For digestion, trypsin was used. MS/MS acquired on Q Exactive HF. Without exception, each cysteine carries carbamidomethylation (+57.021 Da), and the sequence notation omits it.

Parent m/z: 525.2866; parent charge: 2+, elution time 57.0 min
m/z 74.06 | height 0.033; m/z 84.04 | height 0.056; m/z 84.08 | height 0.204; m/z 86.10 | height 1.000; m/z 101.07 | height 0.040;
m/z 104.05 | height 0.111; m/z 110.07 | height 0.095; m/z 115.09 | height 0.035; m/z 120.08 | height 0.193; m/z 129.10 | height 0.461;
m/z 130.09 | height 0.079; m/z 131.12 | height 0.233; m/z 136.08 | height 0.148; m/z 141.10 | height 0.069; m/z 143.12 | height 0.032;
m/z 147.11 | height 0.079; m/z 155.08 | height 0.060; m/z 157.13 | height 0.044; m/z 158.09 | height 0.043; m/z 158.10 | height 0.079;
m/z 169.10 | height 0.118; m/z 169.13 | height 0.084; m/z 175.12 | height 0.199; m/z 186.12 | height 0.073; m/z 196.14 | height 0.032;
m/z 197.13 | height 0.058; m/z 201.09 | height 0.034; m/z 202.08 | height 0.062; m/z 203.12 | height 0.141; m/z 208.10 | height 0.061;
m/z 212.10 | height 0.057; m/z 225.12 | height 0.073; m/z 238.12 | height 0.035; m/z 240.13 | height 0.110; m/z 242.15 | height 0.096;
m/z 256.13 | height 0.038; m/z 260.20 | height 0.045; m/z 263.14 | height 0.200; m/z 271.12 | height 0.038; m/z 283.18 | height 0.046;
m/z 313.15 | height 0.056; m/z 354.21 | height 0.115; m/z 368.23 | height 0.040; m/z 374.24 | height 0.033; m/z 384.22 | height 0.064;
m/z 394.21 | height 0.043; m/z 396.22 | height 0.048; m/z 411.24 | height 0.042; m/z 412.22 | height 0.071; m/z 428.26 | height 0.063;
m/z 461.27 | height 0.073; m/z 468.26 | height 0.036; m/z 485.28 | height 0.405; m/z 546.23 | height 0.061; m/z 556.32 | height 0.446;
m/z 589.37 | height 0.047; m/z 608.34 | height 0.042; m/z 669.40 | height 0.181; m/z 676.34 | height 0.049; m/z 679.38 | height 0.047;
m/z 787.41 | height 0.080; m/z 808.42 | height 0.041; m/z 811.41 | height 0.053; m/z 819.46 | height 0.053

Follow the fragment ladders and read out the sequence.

In neutral form, the 2+ precursor at m/z 525.2866 has a mass of 1048.559 Da.

The y ladder begins at 19.018 (water plus a proton) and is read from the C-terminus:
y1 147.11: +128.09 = K
y2 260.20: +113.09 = L/I
y3 374.24: +114.04 = N
y4 461.27: +87.03 = S
y5 608.34: +147.07 = F
y6 679.38: +71.04 = A
y7 808.42: +129.04 = E
From the last y ion up to MH+: 241.15 = a gap that could be L/I + Q

Sequence with mass gaps: {241.15}EAFSNLK. L stands for leucine or isoleucine, which have the same mass.

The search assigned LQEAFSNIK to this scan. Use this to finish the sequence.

241.15 Da is LQ, whose residues add up to 241.143.
Whole peptide: calculated 1048.555 Da, measured 1048.559.

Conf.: near certain, 99%
Peak assignments: 86.10 is imm(L/I), 129.10 is y1-H2O, 84.08 is imm(K-NH3), 120.08 is imm(F), 242.15 is b2, 130.09 is y1-NH3, 147.11 is y1, 225.12 is b2-NH3, 461.27 is y4, 84.04 is imm(E-H2O), 679.38 is y6, 260.20 is y2, 608.34 is y5, 808.42 is y7, 101.07 is imm(Q), 374.24 is y3